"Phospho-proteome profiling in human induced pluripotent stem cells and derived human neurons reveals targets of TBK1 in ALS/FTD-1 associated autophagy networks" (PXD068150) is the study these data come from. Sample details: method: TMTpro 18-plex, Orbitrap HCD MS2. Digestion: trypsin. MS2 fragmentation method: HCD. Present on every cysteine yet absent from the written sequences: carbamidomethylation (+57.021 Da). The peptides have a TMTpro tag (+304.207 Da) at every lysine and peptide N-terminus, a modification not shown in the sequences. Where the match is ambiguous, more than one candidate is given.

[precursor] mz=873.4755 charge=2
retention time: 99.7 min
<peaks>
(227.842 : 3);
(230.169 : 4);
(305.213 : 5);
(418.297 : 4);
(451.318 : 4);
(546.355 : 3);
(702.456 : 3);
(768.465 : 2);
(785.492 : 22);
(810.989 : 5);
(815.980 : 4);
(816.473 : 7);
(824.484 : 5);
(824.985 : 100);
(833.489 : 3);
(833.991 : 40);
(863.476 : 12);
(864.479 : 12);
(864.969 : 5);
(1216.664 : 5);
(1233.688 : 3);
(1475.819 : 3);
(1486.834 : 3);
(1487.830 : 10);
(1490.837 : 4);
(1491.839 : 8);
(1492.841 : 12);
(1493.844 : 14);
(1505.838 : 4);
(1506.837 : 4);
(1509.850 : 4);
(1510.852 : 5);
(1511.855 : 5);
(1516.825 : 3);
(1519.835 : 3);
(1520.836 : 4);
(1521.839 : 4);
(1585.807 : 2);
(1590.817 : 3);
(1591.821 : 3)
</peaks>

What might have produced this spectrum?
LQRT(ph)PGEEK
Est. probability: 0.99
Competing matches: none

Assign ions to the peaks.
b4-H3PO4 785.492; y5 isotope 864.479; y5 863.476; precursor-H3PO4^2+ 824.484; whole tag 305.213; b1 418.297; y1 451.318; b2 546.355; b3 702.456

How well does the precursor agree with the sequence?
Taking 873.4758 as the calculated m/z, the error equals -0.3 ppm.

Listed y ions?
y1 and y5.

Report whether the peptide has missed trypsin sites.
Count: 1. Location: after R3.